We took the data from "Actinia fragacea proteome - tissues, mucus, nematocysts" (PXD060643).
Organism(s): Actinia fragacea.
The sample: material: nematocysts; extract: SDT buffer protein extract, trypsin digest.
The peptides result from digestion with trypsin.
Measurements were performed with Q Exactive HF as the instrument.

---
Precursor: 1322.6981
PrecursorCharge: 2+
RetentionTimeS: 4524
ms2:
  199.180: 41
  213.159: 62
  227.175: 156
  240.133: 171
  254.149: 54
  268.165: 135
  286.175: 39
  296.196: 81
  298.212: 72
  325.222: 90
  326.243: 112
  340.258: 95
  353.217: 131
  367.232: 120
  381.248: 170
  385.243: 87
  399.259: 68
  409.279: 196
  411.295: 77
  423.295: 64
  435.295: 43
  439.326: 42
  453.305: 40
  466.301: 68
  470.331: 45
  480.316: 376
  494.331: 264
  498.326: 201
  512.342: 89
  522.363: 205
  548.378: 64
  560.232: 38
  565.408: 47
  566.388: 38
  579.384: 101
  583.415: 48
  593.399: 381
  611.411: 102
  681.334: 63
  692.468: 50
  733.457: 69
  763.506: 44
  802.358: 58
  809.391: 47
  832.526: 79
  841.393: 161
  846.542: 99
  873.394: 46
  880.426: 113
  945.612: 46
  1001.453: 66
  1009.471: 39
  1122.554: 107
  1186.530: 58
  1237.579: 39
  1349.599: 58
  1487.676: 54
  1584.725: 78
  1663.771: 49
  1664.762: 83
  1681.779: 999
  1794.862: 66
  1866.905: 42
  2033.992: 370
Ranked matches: {"LLLATVPAAIPPSYDLEAQGQYWK": "90%"}
PTMs: none
Chemical formula: C125H190N28O35
Calculated monoisotopic mass: 2643.3948 Da
Matched intensity: 61%
Bond coverage: 15 of 23
Source protein: Uncharacterized protein LOC116304268 (LOC116304268, A0A6P8IUI2)
Peak annotations:
a(2)	199.180
b(2)	227.175
int. PAA	240.133
int. VPA	268.165
int. LAT	286.175
int. LLA	298.212
b(3)	340.258
int. PAAI	353.217
int. LATV	385.243
int. LLAT	399.259
b(4)	411.295
b(5)-H2O	494.331
b(5)	512.342
int. PPSYD	560.232
a(6)	583.415
b(6)-H2O	593.399
b(6)	611.411
y(5)	681.334
y(6)	809.391
b(9)-H2O	832.526
y(14)++	841.393
y(7)	880.426
b(10)-H2O	945.612
y(8)	1009.471
y(9)	1122.554
y(10)	1237.579
y(12)	1487.676
y(13)	1584.725
y(14)-H2O	1663.771
y(14)-NH3	1664.762
y(14)	1681.779
y(15)	1794.862
y(18)	2033.992